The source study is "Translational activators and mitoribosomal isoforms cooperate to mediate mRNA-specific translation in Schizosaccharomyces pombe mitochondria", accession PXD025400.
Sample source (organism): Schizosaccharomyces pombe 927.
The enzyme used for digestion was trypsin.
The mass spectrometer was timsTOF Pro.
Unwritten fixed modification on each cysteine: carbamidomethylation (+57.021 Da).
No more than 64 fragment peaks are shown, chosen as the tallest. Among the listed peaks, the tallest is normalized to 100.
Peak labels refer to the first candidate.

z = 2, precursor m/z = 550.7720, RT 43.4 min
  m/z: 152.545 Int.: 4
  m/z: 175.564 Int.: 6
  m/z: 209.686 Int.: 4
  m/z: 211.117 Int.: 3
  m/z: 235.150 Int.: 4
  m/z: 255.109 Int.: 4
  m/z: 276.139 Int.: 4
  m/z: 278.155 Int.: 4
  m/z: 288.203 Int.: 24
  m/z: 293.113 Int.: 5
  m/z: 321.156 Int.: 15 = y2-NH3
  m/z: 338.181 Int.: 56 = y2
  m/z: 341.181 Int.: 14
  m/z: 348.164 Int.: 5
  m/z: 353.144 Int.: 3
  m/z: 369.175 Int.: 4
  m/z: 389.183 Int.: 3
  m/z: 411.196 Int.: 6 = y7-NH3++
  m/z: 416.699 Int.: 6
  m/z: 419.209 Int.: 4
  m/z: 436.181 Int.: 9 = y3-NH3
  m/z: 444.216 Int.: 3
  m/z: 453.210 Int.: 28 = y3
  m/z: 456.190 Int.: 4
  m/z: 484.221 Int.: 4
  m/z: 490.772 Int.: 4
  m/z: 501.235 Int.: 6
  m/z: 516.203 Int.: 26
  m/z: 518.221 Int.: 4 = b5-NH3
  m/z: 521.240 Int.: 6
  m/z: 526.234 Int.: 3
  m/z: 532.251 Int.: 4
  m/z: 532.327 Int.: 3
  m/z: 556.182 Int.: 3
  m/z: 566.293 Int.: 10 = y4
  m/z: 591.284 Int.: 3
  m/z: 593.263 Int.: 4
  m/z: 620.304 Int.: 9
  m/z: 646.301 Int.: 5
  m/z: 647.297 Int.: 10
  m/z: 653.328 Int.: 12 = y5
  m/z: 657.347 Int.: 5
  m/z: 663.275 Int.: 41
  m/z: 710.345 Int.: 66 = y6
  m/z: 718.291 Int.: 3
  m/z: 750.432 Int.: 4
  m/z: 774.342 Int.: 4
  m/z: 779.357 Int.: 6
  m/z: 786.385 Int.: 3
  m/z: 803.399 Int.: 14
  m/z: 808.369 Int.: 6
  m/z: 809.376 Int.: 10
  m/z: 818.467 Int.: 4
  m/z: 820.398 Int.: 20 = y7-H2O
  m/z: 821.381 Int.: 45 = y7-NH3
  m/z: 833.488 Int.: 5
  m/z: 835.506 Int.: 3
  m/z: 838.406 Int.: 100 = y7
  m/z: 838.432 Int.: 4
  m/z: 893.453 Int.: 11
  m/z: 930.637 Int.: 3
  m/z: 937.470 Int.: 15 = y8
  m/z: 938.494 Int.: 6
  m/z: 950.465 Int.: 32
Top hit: YVQGSLDYR [99%]
PTMs: none | Calculated monoisotopic mass: 1099.5298 Da | Error: -0.3 ppm | Bond coverage: 7 of 8 | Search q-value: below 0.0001 | Source protein: Probable catechol O-methyltransferase 2 (SPBPB21E7.04c, Q8NKC1) | Position in protein: 224-232 | Organism: Schizosaccharomyces pombe | Precursor neutral mass: 1099.529 Da | Order taken from the database: Y8-R9